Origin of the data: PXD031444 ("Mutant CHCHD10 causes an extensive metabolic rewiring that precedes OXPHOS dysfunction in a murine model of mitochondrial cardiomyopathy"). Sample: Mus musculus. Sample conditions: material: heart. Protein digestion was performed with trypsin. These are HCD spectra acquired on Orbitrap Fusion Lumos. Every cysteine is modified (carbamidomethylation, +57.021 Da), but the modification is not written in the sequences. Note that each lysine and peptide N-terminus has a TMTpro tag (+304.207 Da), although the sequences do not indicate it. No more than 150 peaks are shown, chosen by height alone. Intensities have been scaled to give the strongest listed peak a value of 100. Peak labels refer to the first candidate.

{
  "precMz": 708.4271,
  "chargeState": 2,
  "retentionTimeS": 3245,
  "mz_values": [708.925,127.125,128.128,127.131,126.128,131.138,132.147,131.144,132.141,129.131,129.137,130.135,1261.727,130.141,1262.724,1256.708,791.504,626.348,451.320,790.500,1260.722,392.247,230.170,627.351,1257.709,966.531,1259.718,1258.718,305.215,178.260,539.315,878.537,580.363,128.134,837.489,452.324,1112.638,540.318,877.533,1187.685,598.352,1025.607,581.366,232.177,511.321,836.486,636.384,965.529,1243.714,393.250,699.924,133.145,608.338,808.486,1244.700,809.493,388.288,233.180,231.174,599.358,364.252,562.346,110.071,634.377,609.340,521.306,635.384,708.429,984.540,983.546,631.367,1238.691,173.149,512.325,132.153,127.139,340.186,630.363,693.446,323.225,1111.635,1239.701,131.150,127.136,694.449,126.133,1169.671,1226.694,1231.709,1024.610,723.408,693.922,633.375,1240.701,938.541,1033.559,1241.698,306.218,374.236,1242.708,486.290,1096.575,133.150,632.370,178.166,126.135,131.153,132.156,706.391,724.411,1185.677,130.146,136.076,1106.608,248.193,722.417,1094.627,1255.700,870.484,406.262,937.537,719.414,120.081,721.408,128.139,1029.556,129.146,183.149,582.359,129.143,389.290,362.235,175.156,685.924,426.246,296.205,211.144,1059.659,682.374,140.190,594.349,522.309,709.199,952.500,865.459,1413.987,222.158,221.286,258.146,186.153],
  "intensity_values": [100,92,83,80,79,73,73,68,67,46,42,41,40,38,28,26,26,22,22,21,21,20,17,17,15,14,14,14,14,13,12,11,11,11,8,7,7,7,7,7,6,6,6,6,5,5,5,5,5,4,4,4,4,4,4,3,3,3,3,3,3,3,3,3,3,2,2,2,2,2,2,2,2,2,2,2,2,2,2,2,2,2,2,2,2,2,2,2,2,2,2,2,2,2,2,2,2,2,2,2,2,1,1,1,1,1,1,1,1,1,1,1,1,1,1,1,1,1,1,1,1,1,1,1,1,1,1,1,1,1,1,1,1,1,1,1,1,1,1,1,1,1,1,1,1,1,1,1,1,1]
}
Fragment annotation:
  451.320 y1 +K
  580.363 y2 +E
  693.446 y3 +L
  790.500 y4 +P
  877.533 y5 +S
  1024.610 y6 +F
  392.247 b1 +S
  539.315 b2 +F
  626.348 b3 +S
  836.486 b5 +PL
  965.529 b6 +E
  521.306 b2-18
  608.338 b3-18
  364.252 a1
  511.321 a2
  598.352 a3
  808.486 a5
  937.537 a6
  708.429 prec^2
  340.186 PLE internal
  120.081 immonium F
  305.215 whole tag
  126.128 reporter ion
  126.133 reporter ion
  126.135 reporter ion
  127.125 reporter ion
  127.131 reporter ion
  127.136 reporter ion
  127.139 reporter ion
  128.128 reporter ion
  128.134 reporter ion
  128.139 reporter ion
  129.131 reporter ion
  129.137 reporter ion
  129.143 reporter ion
  129.146 reporter ion
  130.135 reporter ion
  130.141 reporter ion
  130.146 reporter ion
  131.138 reporter ion
  131.144 reporter ion
  131.150 reporter ion
  132.141 reporter ion
  132.147 reporter ion
  132.153 reporter ion
  133.145 reporter ion
  133.150 reporter ion
  306.218 whole tag+i
  393.250 b1+i
  452.324 y1+i
  512.325 a2+i
  522.309 b2-18+i
  540.318 b2+i
  581.366 y2+i
  599.358 a3+i
  609.340 b3-18+i
  627.351 b3+i
  694.449 y3+i
  809.493 a5+i
Match: SFSPLEK
Confidence in the match: 0.99
Modified residues: only the fixed ones
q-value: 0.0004
Protein match: Sarcalumenin (Srl, Q7TQ48)
Position in protein: 157-163
Precursor neutral mass: 1414.840 Da